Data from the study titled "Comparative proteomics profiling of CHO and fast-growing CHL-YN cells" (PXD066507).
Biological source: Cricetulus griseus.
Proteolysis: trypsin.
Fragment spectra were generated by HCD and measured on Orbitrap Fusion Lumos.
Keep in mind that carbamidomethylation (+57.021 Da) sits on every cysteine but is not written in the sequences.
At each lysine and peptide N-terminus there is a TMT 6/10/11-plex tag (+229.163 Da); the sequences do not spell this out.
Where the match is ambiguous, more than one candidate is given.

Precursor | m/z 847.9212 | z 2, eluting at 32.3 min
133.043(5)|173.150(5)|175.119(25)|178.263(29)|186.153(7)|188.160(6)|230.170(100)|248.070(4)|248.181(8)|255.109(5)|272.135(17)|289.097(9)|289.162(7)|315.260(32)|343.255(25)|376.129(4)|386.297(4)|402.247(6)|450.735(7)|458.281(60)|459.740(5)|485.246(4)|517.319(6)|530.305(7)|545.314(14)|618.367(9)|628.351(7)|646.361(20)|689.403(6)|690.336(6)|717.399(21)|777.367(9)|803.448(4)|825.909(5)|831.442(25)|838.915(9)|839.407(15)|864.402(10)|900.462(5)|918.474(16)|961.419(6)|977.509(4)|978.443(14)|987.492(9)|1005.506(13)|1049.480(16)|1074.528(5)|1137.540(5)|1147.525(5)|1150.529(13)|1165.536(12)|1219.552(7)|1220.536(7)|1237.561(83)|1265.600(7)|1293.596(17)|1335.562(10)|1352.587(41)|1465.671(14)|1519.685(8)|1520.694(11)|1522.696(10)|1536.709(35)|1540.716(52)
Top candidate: IDSTANSSCQINR (confidence 0.99)
Mods: only the fixed ones
Theoretical neutral mass: 1693.8256 Da
Mass error: +1.3 ppm
Intensity explained: 77%
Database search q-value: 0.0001
Measured neutral mass: 1693.828 Da
Peak assignments: 230.170 = intact tag; 1237.561 = y11+; 458.281 = b2+; 1352.587 = y12+; 315.260 = a1+; 831.442 = b6+; 175.119 = y1+; 343.255 = b1+; 717.399 = b5+; 646.361 = b4+; 272.135 = y2-NH3+; 1293.596 = b10+; 918.474 = b7+; 1049.480 = y9+; 839.407 = p-NH3++; 978.443 = y8+; 545.314 = b3+; 1150.529 = y10+; 1005.506 = b8+; 1165.536 = b9+; 1335.562 = y12-NH3+; 864.402 = y7+; 838.915 = p-H2O++; 987.492 = b8-H2O+; 777.367 = y6+; 618.367 = a4+; 289.097 = internal-CQ; 1265.600 = a10+; 289.162 = y2+; 1220.536 = y11-NH3+; 1219.552 = y11-H2O+; 628.351 = b4-H2O+; 530.305 = y4+; 517.319 = a3+; 689.403 = a5+; 961.419 = y8-NH3+; 690.336 = y5+; 402.247 = y3+; 1147.525 = b9-H2O+; 133.043 = immonium C(cam); 1137.540 = a9+; 900.462 = b7-H2O+; 977.509 = a8+; 248.070 = internal-SC; 803.448 = a6+; 376.129 = internal-SCQ